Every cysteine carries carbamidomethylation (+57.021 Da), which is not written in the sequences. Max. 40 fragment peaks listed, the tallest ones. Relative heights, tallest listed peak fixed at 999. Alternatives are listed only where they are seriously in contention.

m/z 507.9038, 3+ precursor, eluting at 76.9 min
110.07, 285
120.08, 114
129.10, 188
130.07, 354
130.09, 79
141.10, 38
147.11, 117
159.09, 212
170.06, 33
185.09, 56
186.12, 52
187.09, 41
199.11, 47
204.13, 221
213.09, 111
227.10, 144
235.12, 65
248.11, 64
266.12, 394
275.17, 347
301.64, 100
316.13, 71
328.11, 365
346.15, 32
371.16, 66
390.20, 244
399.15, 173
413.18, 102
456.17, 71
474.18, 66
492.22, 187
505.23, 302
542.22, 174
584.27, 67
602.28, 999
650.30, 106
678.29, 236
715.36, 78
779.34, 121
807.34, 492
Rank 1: AGHPEWELPDDAGK (99%)
Chemical formula: C67H96N18O23 | Monoisotopic mass: 1520.6896 Da | Mass error: -0.0 ppm | Intensity explained: 90% | Bond coverage: 10 of 13 | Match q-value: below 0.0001
Peak labels:
110.07, 285 immonium H
120.08, 114 unassigned
129.10, 188 y1-18
130.07, 354 unassigned
130.09, 79 y1-17
141.10, 38 unassigned
147.11, 117 y1
159.09, 212 immonium W
170.06, 33 unassigned
185.09, 56 int PD-28
186.12, 52 y2-18
187.09, 41 y4-17(2+)
199.11, 47 int PE-28
204.13, 221 y2
213.09, 111 int PD
227.10, 144 int PE
235.12, 65 int HP
248.11, 64 b3-18
266.12, 394 b3
275.17, 347 y3
301.64, 100 y6(2+)
316.13, 71 int EW
328.11, 365 int PDD
346.15, 32 unassigned
371.16, 66 unassigned
390.20, 244 y4
399.15, 173 int PDDA
413.18, 102 int PEW
456.17, 71 int PDDAG
474.18, 66 unassigned
492.22, 187 b5
505.23, 302 y5
542.22, 174 int PEWE
584.27, 67 y6-18
602.28, 999 y6
650.30, 106 a6
678.29, 236 b6
715.36, 78 y7
779.34, 121 a7
807.34, 492 b7

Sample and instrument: organism=Glycine max. Conditions of this sample: material: leaf; setting: growth chamber, vermiculite; time: 28 days after planting. Proteins were digested with trypsin. Instrument | Q Exactive HF.